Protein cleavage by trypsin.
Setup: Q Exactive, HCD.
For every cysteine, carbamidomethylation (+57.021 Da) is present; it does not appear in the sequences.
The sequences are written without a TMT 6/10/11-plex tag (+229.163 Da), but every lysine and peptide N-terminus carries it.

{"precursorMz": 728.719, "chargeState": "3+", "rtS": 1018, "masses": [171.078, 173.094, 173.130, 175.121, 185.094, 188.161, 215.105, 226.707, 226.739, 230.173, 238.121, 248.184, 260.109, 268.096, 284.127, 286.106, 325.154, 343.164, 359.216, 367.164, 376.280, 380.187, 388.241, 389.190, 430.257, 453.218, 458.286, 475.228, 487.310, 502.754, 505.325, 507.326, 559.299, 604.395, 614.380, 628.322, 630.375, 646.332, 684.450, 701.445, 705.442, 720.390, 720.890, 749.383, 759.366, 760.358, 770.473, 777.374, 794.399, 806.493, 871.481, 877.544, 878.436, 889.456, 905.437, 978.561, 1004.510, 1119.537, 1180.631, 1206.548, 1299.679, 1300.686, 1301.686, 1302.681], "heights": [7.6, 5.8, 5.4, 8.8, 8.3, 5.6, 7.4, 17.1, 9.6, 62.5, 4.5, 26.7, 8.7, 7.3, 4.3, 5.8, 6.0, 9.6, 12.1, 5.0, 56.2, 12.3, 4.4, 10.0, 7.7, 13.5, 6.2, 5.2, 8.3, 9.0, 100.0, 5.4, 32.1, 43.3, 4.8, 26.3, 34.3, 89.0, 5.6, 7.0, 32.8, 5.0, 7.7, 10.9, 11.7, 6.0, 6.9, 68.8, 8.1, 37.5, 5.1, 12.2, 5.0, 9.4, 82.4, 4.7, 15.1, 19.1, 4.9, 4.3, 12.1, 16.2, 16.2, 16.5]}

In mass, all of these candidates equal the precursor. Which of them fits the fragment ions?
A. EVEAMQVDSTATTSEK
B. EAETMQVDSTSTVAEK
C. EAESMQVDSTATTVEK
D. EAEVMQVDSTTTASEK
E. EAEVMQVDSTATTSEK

Answer: C (EAESMQVDSTATTVEK). Matched fragment ions of the b and y series: 4 for A, 5 for B, 14 for C, 5 for D and 5 for E.

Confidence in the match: firm, 99%
Matched peaks:
internal-TA	173.09
internal-VD	215.11
intact tag	230.17
internal-MQ	260.11
internal-QVD	343.16
b1	359.22
y1	376.28
b2	430.26
y2-H2O	487.31
y2	505.33
b3	559.30
y3	604.40
b4-H2O	628.32
b4	646.33
y4	705.44
a5	749.38
b5-H2O	759.37
b5-H2O iso1	760.36
b5	777.37
y5	806.49
b6	905.44
b7	1004.51
b8	1119.54
y9	1180.63